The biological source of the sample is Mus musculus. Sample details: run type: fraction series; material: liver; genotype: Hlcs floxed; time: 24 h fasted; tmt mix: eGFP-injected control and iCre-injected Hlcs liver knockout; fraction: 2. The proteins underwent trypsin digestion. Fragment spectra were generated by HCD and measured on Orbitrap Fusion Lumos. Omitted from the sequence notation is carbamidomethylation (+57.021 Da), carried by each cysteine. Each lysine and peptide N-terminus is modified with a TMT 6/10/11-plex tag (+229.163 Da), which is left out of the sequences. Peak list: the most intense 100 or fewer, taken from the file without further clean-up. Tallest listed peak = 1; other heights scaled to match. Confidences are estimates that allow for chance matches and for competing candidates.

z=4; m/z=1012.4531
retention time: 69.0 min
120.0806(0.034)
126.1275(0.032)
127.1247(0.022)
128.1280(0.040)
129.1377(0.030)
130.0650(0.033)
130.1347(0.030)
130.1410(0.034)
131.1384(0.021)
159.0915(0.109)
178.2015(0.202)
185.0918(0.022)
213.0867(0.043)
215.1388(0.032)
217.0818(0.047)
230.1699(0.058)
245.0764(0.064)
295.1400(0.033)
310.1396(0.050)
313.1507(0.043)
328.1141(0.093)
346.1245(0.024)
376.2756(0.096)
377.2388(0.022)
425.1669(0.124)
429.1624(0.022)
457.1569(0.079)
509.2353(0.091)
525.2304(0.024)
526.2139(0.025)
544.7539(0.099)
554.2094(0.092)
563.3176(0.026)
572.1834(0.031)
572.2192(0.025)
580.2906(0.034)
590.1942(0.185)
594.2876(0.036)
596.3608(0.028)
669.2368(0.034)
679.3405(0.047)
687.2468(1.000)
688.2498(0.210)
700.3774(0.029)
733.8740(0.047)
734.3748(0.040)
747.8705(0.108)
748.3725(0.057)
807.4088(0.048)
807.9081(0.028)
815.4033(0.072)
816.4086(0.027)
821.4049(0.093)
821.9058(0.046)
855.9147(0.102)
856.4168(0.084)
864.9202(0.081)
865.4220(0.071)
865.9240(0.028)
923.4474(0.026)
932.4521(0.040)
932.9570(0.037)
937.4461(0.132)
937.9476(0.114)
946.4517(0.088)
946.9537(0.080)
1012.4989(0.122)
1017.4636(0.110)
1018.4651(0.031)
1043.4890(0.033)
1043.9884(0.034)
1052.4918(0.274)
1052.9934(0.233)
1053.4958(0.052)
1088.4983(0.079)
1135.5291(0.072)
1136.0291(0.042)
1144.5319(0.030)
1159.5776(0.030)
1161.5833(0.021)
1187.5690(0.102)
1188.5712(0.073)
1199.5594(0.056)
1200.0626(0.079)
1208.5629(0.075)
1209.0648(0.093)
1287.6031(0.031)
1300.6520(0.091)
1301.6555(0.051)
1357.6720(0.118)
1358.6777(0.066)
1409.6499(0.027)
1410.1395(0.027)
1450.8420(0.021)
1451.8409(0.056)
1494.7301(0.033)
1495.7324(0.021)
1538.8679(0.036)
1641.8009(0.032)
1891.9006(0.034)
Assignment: FWHDSDAVLGHFSYPDPSQWTDEELGIPPDDED isolated at M+1
Chance of being right: 99%
Elemental formula: C180[13C]4H250N41[15N]O62 | Calculated monoisotopic mass: 4044.7805 Da | Share of listed intensity explained: 85% | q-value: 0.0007 | Source protein: NADH dehydrogenase [ubiquinone] 1 beta subcomplex subunit 2, mitochondrial (Ndufb2, Q9CPU2) | Taxon: Mus musculus | Precursor neutral mass: 4045.783 Da (M+1 peak)
Peak identities: [(687.2468, "y6"), (1052.4918, "b16++"), (1052.9934, "b16++ isotope"), (688.2498, "y6 isotope"), (590.1942, "y5"), (937.4461, "b14-H2O++"), (425.1669, "int PPDD"), (1357.6720, "b10"), (937.9476, "b14-H2O++ isotope"), (1017.4636, "b6"), (159.0915, "immonium W"), (747.8705, "b11++"), (1187.5690, "b8"), (855.9147, "b13-H2O++"), (544.7539, "b7++"), (1209.0648, "b19++ isotope"), (821.4049, "b12++"), (328.1141, "int PDD"), (554.2094, "int PPDDE"), (1300.6520, "b9"), (509.2353, "b6++"), (946.4517, "b14++"), (856.4168, "b13-H2O++ isotope"), (864.9202, "b13++"), (946.9537, "b14++ isotope"), (1088.4983, "b7"), (457.1569, "int PDDE"), (1200.0626, "b19-H2O++ isotope"), (1208.5629, "b19++"), (1188.5712, "b8 isotope"), (815.4033, "b4"), (1135.5291, "b18-H2O++"), (865.4220, "b13++ isotope"), (1358.6777, "b10 isotope"), (245.0764, "y2-H2O"), (230.1699, "intact tag"), (748.3725, "b11++ isotope"), (1199.5594, "b19-H2O++"), (1053.4958, "b16++ 2nd isotope"), (1301.6555, "b9 isotope"), (310.1396, "int PDP"), (217.0818, "int TD"), (679.3405, "b10++"), (821.9058, "b12++ isotope"), (213.0867, "int PD"), (313.1507, "int PSQ"), (1136.0291, "b18-H2O++ isotope"), (128.1280, "reporter"), (594.2876, "b8++"), (130.1410, "reporter"), (1891.9006, "b14"), (669.2368, "y6-H2O"), (120.0806, "immonium F"), (1043.9884, "b16-H2O++ isotope"), (1043.4890, "b16-H2O++"), (295.1400, "int PSQ-H2O"), (1494.7301, "b11"), (126.1275, "reporter"), (1641.8009, "b12"), (1018.4651, "b6 isotope"), (572.1834, "y5-H2O"), (129.1377, "reporter"), (1144.5319, "b18++"), (130.1347, "reporter"), (1159.5776, "a8"), (700.3774, "b3"), (865.9240, "b13++ 2nd isotope"), (816.4086, "b4 isotope"), (1410.1395, "b22++ isotope"), (1409.6499, "b22++"), (563.3176, "b2"), (525.2304, "int PDPSQ"), (346.1245, "int TDE"), (127.1247, "reporter"), (377.2388, "b1"), (185.0918, "int PS"), (131.1384, "reporter"), (1495.7324, "b11 isotope")]